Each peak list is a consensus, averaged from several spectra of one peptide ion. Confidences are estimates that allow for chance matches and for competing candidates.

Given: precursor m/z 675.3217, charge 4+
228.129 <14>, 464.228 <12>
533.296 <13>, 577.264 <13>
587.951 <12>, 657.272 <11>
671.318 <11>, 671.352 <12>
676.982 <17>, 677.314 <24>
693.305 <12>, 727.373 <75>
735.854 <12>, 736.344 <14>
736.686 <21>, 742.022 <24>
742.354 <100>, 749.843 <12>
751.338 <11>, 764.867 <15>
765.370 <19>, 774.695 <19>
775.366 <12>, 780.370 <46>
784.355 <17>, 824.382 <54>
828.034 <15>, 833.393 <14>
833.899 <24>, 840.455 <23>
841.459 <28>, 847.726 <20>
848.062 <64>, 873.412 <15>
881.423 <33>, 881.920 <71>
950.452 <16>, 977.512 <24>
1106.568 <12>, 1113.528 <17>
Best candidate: GVAMN(+0.98)PVEHPHGGGNHQ(+0.98)HIGHASTVR
Confidence: medium
Other possibilities: GVAMN(+0.98)PVEHPHGGGN(+0.98)HQHIGHASTVR - very low
Explained peaks, taking the likeliest candidate: 533.30 = y5; 727.37 = y7; 840.46 = y8; 977.51 = y9; 1106.57 = y10; 736.34 = y14(2+); 764.87 = y15(2+); 833.39 = y16(2+); 881.92 = y17(2+); 950.45 = y18(2+); 742.35 = y21(3+); 824.38 = y23(3+); 848.06 = y24(3+); 228.13 = b3; 671.32 = b14(2+); 676.98 = b20(3+); 775.37 = b23(3+); 873.41 = y17-NH3(2+); 577.26 = b11-NH3(2+); 677.31 = b20(3+) isotope; 765.37 = y15(2+) isotope; 833.90 = y16(2+) isotope

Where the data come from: Organism(s): Zea mays. Which fragmentation method? CID.